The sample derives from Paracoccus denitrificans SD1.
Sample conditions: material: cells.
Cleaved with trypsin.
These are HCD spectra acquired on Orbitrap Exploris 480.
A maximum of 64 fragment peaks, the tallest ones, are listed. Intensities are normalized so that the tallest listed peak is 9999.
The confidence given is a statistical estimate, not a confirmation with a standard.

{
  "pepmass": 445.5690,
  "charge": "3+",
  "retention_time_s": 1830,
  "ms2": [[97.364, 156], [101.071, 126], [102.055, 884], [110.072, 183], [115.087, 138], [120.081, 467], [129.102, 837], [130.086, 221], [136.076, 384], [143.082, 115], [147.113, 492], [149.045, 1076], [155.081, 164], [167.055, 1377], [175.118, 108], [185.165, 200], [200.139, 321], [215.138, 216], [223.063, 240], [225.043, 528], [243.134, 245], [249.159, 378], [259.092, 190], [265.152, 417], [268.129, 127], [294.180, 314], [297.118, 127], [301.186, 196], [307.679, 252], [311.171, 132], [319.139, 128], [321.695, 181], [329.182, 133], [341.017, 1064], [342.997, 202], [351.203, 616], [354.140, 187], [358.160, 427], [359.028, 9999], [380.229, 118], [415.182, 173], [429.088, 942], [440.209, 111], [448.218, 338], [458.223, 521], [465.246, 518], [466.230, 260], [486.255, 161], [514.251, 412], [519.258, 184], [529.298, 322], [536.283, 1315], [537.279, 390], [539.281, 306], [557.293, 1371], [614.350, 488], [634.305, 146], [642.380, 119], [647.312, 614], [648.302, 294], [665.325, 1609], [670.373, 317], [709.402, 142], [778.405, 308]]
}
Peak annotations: {"y1 +K": 147.113, "y2 +F": 294.180, "y3 +G": 351.203, "y4 +N": 465.246, "y5 +A": 536.283, "y6 +E": 665.325, "y7 +L": 778.405, "b2 +AK": 200.139, "b3 +E": 329.182, "b4 +E": 458.223, "b5 +V": 557.293, "b6 +L": 670.373, "y1-H2O": 129.102, "y1-NH3": 130.086, "y4-NH3": 448.218, "y5-NH3": 519.258, "y6-H2O": 647.312, "y6-NH3": 648.302, "b3-H2O": 311.171, "b4-H2O": 440.209, "b5-H2O": 539.281, "a3": 301.186, "a5": 529.298, "a6": 642.380, "internal NGF": 319.139, "internal EEV": 358.160, "internal KEEV": 486.255, "imm E": 102.055, "imm F": 120.081}
ID: AKEEVLEANGFK
Match probability: 99%
Close rivals: none found
Chemical formula: C59H95N15O20; Monoisotopic mass: 1333.6878 Da; Matched intensity: 39%; Backbone bonds with an ion: 10 of 11; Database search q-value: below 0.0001; Protein: Branched-chain-amino-acid aminotransferase (ilvE, A1B595); Observed mass: 1333.685 Da